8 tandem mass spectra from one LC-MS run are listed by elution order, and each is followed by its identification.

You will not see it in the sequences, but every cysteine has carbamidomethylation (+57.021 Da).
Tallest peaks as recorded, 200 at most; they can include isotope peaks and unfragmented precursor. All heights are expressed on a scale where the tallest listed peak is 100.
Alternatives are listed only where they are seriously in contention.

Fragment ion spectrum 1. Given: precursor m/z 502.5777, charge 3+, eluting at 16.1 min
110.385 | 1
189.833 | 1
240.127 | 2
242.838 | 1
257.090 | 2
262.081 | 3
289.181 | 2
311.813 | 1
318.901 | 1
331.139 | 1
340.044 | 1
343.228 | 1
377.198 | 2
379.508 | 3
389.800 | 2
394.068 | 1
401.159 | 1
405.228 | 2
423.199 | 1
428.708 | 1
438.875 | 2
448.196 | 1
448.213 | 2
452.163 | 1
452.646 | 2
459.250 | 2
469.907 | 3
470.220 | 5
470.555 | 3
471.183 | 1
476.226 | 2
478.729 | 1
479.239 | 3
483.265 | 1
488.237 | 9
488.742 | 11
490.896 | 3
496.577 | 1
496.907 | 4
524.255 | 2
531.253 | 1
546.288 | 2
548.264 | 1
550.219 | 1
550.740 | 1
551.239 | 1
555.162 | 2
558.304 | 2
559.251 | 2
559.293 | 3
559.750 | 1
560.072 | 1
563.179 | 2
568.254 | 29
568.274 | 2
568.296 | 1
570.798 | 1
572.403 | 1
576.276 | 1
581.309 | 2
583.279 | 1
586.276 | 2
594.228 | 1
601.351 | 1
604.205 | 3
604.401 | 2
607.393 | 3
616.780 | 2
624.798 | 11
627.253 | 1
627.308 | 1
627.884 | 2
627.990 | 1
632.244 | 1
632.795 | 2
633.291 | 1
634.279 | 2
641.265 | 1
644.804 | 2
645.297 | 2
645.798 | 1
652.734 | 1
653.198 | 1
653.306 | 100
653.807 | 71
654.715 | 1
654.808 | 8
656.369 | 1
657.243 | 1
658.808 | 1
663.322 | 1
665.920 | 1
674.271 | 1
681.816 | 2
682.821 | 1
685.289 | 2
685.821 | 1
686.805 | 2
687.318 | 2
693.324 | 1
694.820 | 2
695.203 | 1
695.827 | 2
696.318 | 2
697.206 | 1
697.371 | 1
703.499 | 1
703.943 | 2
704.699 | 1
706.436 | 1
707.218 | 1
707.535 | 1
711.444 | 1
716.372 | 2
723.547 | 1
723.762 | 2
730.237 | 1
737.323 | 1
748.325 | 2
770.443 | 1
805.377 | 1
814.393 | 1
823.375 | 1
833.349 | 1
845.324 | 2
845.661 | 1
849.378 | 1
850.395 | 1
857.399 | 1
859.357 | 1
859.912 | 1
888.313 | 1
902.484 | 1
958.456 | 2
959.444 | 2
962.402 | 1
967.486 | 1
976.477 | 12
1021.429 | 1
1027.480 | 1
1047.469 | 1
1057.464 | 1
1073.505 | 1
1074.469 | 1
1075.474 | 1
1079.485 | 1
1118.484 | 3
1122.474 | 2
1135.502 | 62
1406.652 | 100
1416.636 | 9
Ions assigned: 262.081 (internal CT) | 331.139 (internal GLC) | 428.708 (y8-H2O 2+) | 479.239 (y9-H2O 2+) | 488.237 (y9 2+) | 496.577 (precursor-H2O 3+) | 496.907 (precursor-NH3 3+) | 531.253 (b5) | 559.251 (y10-H2O 2+) | 559.750 (y10-H2O 2+ iso1) | 568.254 (y10 2+) | 624.798 (y11 2+) | 653.306 (y12 2+) | 653.807 (y12 2+ iso1) | 694.820 (y13-H2O 2+) | 697.371 (y7-NH3) | 857.399 (y8-NH3) | 1027.480 (b9-H2O) | 1118.484 (y10-NH3) | 1135.502 (y10) | 1406.652 (y13)
Ranked matches: {"VTGLCTCRPGATGR": "90%"}
Elemental formula: C59H104N22O20S2 | Cleavages seen: 5 of 13 | Source protein: Laminin subunit alpha-2 (Lama2, Q60675) | Residues: 1538-1551

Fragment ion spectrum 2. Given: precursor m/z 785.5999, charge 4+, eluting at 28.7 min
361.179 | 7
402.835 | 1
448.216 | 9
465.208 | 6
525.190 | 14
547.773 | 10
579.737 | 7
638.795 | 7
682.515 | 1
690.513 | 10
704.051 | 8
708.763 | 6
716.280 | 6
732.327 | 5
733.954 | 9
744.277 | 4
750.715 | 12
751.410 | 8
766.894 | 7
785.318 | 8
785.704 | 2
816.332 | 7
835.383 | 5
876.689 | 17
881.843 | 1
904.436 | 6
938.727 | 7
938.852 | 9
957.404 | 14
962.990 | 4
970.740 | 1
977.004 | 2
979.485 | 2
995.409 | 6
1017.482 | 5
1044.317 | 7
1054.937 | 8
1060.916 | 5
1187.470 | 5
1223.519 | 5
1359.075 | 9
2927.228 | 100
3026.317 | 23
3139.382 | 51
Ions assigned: 361.179 (y6 2+) | 579.737 (y9 2+) | 708.763 (y11-NH3 2+) | 751.410 (b9) | 835.383 (y7) | 938.852 (y15-NH3 2+) | 957.404 (y26 3+) | 995.409 (y8) | 1223.519 (y21 2+) | 2927.228 (y27) | 3026.317 (y28) | 3139.382 (precursor)
Ranked matches: {"LVGGPAAQGSGHTIQGQFCDYCNSEDSRK": "90%"}
Elemental formula: C129H199N41O47S2 | Cleavages seen: 9 of 28 | Source protein: Laminin subunit alpha-3 (Lama3, Q61789) | Residues: 81-109

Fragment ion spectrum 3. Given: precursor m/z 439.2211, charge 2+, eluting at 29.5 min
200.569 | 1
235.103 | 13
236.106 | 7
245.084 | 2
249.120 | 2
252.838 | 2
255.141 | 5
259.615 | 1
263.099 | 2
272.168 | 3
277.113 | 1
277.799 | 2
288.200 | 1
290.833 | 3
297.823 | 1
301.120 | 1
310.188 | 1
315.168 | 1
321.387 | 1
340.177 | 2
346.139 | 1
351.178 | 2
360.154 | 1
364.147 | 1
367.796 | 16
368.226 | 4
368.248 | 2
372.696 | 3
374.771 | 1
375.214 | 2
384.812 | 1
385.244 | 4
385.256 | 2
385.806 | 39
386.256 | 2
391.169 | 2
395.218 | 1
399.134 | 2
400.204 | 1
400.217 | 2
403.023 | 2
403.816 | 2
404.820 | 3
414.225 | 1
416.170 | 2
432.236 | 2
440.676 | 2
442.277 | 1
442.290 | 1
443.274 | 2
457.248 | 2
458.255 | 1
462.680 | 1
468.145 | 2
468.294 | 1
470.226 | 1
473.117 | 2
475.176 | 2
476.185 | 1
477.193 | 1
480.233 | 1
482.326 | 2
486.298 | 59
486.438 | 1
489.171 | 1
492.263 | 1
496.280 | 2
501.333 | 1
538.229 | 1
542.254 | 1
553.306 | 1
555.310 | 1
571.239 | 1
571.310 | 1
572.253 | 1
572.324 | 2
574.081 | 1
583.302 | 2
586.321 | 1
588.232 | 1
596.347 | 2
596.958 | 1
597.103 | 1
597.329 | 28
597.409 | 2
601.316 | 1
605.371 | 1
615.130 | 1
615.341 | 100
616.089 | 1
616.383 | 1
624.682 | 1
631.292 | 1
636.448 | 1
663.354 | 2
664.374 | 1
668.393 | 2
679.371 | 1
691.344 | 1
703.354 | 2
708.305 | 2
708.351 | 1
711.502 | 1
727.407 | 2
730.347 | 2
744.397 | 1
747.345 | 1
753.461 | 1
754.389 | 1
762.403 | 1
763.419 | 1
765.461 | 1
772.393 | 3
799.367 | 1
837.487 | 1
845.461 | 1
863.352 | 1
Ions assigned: 235.103 (a2) | 249.120 (internal FE-CO) | 255.141 (y2-NH3) | 263.099 (b2) | 272.168 (y2) | 277.113 (internal FE) | 364.147 (a3) | 368.226 (y3-NH3) | 372.696 (y6-H2O 2+) | 385.256 (y3) | 468.294 (y4-H2O) | 475.176 (b4-H2O) | 486.298 (y4) | 597.329 (y5-H2O) | 615.341 (y5) | 744.397 (y6-H2O) | 762.403 (y6)
Ranked matches: {"DFETLPR": "95%"}
Elemental formula: C39H60N10O13 | Cleavages seen: 5 of 6 | Source protein: von Willebrand factor (Vwf, Q8CIZ8) | Residues: 1653-1659

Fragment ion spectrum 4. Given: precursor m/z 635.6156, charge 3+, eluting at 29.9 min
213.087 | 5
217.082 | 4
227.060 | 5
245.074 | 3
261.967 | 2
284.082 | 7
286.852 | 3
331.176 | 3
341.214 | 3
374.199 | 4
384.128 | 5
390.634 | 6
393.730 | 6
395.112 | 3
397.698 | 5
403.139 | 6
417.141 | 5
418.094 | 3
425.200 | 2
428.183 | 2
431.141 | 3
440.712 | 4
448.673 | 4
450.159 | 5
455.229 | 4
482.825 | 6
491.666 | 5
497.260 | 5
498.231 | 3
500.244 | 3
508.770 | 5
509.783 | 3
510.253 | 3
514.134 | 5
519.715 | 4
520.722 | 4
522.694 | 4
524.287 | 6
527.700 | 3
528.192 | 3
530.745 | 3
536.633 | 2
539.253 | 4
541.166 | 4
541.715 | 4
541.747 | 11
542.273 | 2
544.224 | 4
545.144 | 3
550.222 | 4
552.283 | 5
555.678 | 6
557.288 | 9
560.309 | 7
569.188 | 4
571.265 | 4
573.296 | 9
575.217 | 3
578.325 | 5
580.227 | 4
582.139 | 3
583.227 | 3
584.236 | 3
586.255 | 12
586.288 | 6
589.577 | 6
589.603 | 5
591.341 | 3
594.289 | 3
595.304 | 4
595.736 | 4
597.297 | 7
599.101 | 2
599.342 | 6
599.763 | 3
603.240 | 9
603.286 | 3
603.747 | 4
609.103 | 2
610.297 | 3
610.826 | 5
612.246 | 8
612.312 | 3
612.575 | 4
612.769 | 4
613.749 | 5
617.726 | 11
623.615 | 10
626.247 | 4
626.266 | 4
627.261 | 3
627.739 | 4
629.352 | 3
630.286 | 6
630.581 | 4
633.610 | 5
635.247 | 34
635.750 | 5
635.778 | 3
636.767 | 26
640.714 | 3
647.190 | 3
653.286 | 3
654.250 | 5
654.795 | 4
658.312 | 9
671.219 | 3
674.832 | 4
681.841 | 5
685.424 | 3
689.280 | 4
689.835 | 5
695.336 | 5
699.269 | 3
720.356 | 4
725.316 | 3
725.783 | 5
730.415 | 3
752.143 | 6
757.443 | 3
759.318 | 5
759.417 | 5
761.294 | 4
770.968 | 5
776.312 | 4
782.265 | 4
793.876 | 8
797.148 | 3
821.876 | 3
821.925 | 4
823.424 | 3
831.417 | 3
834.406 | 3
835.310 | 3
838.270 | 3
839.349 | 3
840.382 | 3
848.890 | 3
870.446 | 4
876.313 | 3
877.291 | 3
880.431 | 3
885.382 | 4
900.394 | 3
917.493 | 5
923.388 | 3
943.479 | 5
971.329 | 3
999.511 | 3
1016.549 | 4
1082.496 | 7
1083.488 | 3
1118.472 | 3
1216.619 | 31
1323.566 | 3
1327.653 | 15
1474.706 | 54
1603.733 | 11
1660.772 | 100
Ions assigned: 217.082 (a2) | 245.074 (b2) | 284.082 (b3-H2O) | 431.141 (b4) | 508.770 (y9 2+) | 573.296 (y10 2+) | 658.312 (y6-NH3) | 671.219 (b6-H2O) | 793.876 (y14-NH3 2+) | 821.876 (y15-H2O 2+) | 917.493 (y8) | 999.511 (y9-NH3) | 1016.549 (y9) | 1216.619 (y11) | 1327.653 (y12-H2O) | 1474.706 (y13) | 1603.733 (y14) | 1660.772 (y15)
Ranked matches: {"DEGEEEAEVELAESGRR": "90%"}
Elemental formula: C75H121N23O35 | Cleavages seen: 7 of 16 | Source protein: Myosin-14 (Myh14, Q6URW6) | Residues: 68-84

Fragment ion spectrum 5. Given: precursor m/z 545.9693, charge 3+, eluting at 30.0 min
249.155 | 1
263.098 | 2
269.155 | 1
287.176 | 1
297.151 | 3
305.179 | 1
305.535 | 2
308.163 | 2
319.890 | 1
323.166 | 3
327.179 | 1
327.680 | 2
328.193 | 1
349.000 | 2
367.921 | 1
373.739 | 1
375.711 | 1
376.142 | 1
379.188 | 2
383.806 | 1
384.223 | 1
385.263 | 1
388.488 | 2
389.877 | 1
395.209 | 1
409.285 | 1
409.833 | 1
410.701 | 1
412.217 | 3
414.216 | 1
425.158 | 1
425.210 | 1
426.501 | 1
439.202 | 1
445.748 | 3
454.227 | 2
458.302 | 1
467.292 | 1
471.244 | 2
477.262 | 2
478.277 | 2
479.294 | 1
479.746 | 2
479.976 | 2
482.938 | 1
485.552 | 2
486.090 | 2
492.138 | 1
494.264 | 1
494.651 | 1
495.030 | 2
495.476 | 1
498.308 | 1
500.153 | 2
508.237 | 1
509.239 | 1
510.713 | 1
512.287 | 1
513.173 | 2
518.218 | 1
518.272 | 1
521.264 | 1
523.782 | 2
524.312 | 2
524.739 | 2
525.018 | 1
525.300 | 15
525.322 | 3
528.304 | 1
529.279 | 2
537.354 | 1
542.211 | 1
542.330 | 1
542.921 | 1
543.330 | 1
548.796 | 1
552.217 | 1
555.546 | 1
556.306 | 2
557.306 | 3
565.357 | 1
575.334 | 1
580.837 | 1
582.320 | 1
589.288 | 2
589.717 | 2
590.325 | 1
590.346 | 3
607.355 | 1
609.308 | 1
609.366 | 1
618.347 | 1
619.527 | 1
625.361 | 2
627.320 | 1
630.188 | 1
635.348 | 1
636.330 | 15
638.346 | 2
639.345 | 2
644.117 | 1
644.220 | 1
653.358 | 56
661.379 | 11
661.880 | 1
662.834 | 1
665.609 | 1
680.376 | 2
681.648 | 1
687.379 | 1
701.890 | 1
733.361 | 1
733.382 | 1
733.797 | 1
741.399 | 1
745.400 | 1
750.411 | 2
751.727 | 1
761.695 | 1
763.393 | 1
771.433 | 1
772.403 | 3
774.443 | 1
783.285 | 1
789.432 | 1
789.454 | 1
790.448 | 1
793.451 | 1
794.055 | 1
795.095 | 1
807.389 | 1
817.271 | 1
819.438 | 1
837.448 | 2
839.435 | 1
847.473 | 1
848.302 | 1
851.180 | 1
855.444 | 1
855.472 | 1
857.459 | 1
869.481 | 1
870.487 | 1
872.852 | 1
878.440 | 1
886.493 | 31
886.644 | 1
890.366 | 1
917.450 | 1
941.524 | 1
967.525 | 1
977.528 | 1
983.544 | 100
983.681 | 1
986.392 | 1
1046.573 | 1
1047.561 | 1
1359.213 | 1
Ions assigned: 297.151 (b3-H2O) | 305.179 (y3) | 327.179 (b6 2+) | 375.711 (b7 2+) | 384.223 (a4) | 412.217 (b4) | 454.227 (internal DPLQ) | 477.262 (y5) | 479.746 (b9-NH3 2+) | 523.782 (b10 2+) | 525.300 (b5) | 556.306 (y11 2+) | 582.320 (internal PQALTA) | 590.346 (y6) | 625.361 (a6) | 635.348 (b6-H2O) | 636.330 (b6-NH3) | 653.358 (b6) | 661.379 (y7) | 701.890 (b14 2+) | 733.382 (b7-NH3) | 745.400 (b15 2+) | 750.411 (b7) | 771.433 (y8-H2O) | 886.493 (y9) | 983.544 (y10)
Ranked matches: {"KADPLQPPQALTAASK": "99%"}
Elemental formula: C72H122N20O23 | Cleavages seen: 10 of 15

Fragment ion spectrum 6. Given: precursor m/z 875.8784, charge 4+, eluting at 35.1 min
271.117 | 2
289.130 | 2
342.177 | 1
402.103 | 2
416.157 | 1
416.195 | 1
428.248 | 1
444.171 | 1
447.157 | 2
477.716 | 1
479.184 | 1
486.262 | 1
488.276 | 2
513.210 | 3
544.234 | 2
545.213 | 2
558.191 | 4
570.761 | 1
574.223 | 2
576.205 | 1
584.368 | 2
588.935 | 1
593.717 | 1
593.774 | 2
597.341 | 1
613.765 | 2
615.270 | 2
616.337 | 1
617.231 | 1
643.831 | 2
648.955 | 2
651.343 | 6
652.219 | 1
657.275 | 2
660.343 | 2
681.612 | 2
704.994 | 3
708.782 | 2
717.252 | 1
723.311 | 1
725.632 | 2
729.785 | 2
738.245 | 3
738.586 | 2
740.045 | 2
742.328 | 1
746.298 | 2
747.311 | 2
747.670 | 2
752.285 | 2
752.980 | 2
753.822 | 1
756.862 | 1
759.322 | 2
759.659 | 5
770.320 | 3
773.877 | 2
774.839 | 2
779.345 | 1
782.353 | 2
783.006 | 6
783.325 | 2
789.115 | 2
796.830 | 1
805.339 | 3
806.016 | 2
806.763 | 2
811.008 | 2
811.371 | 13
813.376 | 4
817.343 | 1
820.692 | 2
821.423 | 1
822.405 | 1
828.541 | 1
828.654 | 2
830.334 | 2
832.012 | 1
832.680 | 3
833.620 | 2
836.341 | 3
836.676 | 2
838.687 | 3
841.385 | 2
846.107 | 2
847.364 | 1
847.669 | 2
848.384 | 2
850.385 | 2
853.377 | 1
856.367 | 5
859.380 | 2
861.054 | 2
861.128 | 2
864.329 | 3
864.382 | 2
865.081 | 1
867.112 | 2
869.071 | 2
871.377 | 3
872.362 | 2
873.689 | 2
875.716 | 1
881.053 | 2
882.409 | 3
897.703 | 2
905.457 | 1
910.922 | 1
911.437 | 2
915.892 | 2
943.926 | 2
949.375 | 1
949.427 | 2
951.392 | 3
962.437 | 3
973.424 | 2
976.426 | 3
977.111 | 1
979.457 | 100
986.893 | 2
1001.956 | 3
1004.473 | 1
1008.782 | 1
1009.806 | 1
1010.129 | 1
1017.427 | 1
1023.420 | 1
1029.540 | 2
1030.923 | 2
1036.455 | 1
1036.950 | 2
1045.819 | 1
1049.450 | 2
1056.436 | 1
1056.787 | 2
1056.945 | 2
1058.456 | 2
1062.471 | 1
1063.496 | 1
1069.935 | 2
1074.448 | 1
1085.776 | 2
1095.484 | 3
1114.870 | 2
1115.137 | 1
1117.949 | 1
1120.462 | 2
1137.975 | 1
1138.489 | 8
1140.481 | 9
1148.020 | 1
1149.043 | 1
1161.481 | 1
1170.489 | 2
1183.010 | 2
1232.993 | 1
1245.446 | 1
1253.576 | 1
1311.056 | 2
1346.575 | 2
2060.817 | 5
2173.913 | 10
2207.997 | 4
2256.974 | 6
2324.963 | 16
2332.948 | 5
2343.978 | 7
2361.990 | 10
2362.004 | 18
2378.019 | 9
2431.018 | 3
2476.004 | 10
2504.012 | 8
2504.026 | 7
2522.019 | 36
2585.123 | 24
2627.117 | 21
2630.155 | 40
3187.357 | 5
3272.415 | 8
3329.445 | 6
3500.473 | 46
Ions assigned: 342.177 (internal NQV) | 416.157 (internal SCPA) | 488.276 (y4) | 558.191 (b6-H2O) | 574.223 (b11-H2O 2+) | 576.205 (b6) | 613.765 (y10 2+) | 651.343 (y5) | 753.822 (b15 2+) | 779.345 (y21 3+) | 811.371 (y6) | 847.364 (y23 3+) | 864.329 (b8) | 871.377 (precursor-H2O 4+) | 873.689 (b25 3+) | 882.409 (y7) | 962.437 (y8-NH3) | 979.457 (y8) | 986.893 (b19-NH3 2+) | 1008.782 (y27 3+) | 1030.923 (b20 2+) | 1085.776 (b30 3+) | 1137.975 (b22 2+) | 2060.817 (b20) | 2173.913 (b21) | 2256.974 (b22-H2O) | 2343.978 (b23-H2O) | 2362.004 (b23) | 2504.026 (b24-H2O) | 2522.019 (b24) | 3500.473 (precursor)
Ranked matches: {"GDGSCVCKPGFGGLNCDHAALTSCPACYNQVK": "90%"}
Elemental formula: C143H222N44O49S5 | Cleavages seen: 16 of 31 | Source protein: Laminin subunit gamma-2 (Lamc2, Q61092) | Residues: 587-618

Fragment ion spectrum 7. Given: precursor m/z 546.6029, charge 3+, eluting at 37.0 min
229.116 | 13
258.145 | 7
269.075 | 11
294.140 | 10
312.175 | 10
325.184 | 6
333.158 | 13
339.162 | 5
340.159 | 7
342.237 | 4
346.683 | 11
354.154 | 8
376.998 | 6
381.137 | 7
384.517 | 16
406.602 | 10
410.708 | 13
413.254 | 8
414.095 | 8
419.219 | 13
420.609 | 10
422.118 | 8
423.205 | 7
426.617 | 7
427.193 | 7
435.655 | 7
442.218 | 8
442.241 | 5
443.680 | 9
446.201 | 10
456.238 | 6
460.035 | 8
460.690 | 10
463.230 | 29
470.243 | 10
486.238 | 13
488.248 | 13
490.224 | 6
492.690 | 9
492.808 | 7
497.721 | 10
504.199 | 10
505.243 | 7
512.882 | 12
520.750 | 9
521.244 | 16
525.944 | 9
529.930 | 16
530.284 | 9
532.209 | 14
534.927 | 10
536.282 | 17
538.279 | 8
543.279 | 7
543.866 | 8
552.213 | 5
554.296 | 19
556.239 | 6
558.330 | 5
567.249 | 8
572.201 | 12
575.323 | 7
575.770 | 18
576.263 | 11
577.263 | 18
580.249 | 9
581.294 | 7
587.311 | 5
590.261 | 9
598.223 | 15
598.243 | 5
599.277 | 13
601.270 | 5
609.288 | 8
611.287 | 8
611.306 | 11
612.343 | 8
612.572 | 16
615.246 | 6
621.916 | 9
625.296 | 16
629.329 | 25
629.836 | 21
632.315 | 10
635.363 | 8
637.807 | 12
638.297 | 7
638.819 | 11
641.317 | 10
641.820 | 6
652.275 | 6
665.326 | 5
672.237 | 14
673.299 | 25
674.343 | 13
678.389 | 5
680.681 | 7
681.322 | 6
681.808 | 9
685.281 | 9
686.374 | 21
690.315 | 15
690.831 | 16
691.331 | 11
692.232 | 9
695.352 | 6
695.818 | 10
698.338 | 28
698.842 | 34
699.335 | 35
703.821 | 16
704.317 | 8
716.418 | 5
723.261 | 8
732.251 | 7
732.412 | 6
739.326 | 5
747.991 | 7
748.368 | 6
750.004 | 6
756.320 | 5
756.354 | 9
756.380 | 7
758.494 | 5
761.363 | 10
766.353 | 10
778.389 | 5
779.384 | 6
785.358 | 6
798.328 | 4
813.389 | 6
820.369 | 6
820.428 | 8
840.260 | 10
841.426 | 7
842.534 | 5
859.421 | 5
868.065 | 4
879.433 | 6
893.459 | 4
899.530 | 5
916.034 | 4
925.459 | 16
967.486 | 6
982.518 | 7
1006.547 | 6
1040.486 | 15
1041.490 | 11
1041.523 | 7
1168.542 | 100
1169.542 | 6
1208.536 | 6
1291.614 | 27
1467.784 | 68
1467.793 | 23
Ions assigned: 312.175 (y2) | 339.162 (b3-H2O) | 423.205 (y3-H2O) | 463.230 (y7 2+) | 520.750 (y8 2+) | 554.296 (y4) | 575.770 (y9-H2O 2+) | 576.263 (y9-NH3 2+) | 581.294 (b5-NH3) | 632.315 (y10-H2O 2+) | 641.317 (y10 2+) | 641.820 (y10 2+ iso1) | 698.338 (y11 2+) | 698.842 (y11 2+ iso1) | 761.363 (y6-NH3) | 778.389 (y6) | 925.459 (y7) | 1040.486 (y8) | 1041.490 (y8 iso1) | 1168.542 (y9) | 1169.542 (y9 iso1)
Ranked matches: {"ELNLQDFSHLEHR": "99%"}
Elemental formula: C71H108N22O23 | Cleavages seen: 8 of 12 | Source protein: F-actin-uncapping protein LRRC16A (Carmil1, Q6EDY6) | Residues: 193-205

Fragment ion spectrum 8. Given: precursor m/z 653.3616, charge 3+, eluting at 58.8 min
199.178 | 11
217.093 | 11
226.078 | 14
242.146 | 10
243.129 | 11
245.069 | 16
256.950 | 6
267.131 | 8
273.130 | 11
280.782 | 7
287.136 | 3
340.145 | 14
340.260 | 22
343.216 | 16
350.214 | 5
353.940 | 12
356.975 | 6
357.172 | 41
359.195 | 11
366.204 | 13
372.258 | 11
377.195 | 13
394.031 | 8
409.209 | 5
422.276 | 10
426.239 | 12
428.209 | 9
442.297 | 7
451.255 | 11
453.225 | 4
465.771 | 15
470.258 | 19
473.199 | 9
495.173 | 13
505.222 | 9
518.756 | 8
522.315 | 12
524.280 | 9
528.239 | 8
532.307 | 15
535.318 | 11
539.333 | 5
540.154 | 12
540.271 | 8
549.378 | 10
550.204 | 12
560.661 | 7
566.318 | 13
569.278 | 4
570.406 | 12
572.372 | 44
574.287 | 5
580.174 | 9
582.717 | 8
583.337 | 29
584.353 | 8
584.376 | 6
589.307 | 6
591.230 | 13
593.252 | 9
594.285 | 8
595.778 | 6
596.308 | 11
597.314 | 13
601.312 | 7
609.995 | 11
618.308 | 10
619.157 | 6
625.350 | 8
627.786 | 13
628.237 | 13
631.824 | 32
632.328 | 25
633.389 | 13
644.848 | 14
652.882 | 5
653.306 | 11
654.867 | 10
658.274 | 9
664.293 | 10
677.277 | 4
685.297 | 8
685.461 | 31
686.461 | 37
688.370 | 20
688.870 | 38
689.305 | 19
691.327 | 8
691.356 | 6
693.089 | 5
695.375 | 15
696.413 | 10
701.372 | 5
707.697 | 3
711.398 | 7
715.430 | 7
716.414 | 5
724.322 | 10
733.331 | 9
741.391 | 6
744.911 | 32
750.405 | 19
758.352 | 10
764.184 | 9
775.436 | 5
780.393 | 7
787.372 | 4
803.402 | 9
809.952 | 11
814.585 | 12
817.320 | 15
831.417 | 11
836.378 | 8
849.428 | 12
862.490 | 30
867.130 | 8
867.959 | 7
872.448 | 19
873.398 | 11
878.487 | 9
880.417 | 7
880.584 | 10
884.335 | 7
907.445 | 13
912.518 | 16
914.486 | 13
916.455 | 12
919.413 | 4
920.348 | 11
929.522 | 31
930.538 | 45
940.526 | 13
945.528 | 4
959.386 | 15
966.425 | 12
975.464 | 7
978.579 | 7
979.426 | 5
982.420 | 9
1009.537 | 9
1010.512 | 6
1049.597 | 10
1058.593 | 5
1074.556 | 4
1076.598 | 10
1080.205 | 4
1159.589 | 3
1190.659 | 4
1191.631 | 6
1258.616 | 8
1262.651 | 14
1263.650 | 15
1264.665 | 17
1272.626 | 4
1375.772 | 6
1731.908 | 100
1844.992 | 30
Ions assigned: 199.178 (a2) | 357.172 (internal LNE) | 372.258 (y3) | 442.297 (internal LLSK) | 453.225 (b4-NH3) | 470.258 (b4) | 505.222 (internal FDEL) | 566.318 (b5-NH3) | 572.372 (y5) | 583.337 (b5) | 596.308 (y10 2+) | 631.824 (y11 2+) | 632.328 (y11 2+ iso1) | 685.461 (y6) | 688.370 (y12 2+) | 696.413 (b6) | 744.911 (y13 2+) | 914.486 (y16-NH3 2+) | 929.522 (y8) | 1058.593 (y9-H2O) | 1076.598 (y9) | 1191.631 (y10) | 1262.651 (y11) | 1263.650 (y11 iso1) | 1731.908 (y15) | 1844.992 (y16)
Ranked matches: {"LLNEIIADFDELLSKPK": "99%"}
Elemental formula: C90H148N20O28 | Cleavages seen: 11 of 16 | Source protein: Adenylate cyclase type 4 (Adcy4, Q91WF3) | Residues: 903-919

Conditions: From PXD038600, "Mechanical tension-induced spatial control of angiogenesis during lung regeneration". Sample organism: Mus musculus. Sample conditions: strain: C57BL/6; material: lung; extract: extracellular matrix. Protease for the digest: trypsin. Source instrument: Q Exactive HF.